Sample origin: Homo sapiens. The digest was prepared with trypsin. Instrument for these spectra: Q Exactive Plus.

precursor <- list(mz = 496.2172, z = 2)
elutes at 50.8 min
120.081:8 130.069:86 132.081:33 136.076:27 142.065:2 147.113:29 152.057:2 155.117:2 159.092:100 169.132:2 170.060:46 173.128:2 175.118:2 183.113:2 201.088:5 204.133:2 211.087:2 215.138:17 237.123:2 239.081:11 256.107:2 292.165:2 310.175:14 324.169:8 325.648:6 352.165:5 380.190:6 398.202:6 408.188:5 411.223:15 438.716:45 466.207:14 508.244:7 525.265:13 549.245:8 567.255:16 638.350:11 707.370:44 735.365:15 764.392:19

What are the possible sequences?
WS[Phospho]LNTYK (99%)

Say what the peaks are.
imm(Y) 136.08
y(1) 147.11
imm(W) 159.09
b(2)-98 256.11
y(2)-18 292.17
y(2) 310.18
y(3) 411.22
y(4)-17 508.24
y(4) 525.27
y(5) 638.35
y(6)-98 707.37

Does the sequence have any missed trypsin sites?
Zero.